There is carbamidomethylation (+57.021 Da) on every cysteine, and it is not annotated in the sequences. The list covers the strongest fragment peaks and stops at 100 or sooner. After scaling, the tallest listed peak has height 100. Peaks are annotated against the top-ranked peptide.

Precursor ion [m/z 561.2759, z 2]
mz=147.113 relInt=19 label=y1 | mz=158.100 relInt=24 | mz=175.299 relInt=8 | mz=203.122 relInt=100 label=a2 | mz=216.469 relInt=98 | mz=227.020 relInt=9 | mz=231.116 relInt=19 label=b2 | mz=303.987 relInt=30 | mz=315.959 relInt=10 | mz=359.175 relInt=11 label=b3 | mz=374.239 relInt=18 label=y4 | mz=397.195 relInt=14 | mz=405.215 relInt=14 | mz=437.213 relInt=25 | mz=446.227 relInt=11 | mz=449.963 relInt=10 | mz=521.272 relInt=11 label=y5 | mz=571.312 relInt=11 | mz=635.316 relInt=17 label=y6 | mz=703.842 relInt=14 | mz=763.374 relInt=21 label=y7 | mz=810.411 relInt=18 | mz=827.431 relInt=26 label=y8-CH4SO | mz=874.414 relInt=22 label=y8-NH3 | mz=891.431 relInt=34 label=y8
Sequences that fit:
- MVQQNM(ox)GGIK (very high, 99%)
Monoisotopic mass: 1120.5369 Da
Precursor mass error: +0.3 ppm
Share of listed intensity explained: 50%
Species: Danio rerio
Order not shown by the fragments: M1-V2, G7-I9

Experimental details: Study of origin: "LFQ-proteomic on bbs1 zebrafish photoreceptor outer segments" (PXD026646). This sample is of Danio rerio origin. Outer segments isolated from dissected retinae, sucrose gradient enrichment, iST kit digestion (trypsin), iRT spike-in; nanoLC C18 (M-Class) on Q Exactive HF-X, DDA top20 HCD, label-free quantification. Conditions of this sample: material: photoreceptor outer segments (retina); genotype: bbs1 knockout; time: adult, 5 months; extract: sucrose gradient enriched outer segments. The proteins had been digested by trypsin. The peptide ions were fragmented by HCD.